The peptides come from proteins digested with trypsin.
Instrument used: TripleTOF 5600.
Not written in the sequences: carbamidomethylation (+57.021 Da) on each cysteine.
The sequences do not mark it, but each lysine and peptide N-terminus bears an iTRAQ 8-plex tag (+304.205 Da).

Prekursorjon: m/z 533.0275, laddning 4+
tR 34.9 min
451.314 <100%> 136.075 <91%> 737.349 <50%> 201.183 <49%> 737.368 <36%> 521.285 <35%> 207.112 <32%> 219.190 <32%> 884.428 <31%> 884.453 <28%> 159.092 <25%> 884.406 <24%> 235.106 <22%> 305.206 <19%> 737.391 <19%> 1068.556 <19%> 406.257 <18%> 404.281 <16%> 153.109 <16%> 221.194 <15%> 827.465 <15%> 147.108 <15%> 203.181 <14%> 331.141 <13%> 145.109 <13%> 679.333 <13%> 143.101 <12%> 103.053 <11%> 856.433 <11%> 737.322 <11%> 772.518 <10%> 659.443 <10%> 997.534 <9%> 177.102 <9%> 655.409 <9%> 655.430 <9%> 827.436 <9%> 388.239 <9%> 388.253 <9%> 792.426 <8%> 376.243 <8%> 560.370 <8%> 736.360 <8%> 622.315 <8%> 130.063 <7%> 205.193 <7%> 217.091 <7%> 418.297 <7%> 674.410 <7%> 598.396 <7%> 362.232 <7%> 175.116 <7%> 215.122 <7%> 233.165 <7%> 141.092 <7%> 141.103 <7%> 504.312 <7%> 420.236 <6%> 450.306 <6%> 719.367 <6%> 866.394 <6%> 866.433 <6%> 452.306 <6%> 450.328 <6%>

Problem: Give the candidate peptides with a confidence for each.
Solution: TN(deam)TDFLAYAGDGFK
Reliability: confident, 99%
Competing matches: none

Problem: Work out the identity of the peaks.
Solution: 136.075 is Imm-Y, 406.257 is b1, 451.314 is y1, 521.285 is b2, 598.396 is y2, 655.409 is y3, 737.368 is b4, 827.465 is y5, 856.433 is a5, 866.433 is b5-H2O, 884.428 is b5, 997.534 is b6, 1068.556 is b7

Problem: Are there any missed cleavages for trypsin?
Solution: No missed cleavages.

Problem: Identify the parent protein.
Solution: 23 kDa subunit of oxygen evolving system of photosystem II (Ahy_A07g031437, A0A445C3V2), residues 87 to 100.